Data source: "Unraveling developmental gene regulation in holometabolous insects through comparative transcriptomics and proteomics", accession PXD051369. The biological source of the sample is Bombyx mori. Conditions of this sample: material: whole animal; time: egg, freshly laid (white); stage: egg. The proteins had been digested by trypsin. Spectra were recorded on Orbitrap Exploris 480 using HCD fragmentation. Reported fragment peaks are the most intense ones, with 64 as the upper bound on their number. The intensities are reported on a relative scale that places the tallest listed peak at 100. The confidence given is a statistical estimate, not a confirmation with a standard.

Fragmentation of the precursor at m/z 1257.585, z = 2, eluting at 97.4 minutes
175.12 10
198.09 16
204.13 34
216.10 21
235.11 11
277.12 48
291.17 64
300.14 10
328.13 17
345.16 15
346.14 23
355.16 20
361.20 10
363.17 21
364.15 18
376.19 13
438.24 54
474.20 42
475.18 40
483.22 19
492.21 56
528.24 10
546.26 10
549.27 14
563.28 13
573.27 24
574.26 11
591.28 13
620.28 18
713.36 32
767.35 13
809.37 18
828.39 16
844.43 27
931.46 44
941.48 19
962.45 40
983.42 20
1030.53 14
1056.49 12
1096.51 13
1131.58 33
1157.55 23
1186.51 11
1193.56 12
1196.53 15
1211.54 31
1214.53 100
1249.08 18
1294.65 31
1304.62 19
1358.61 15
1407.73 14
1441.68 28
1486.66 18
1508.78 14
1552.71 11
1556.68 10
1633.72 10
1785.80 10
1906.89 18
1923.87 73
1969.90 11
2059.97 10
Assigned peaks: nothing assigned
Assignment: no confident match
Measured neutral mass: 2513.155 Da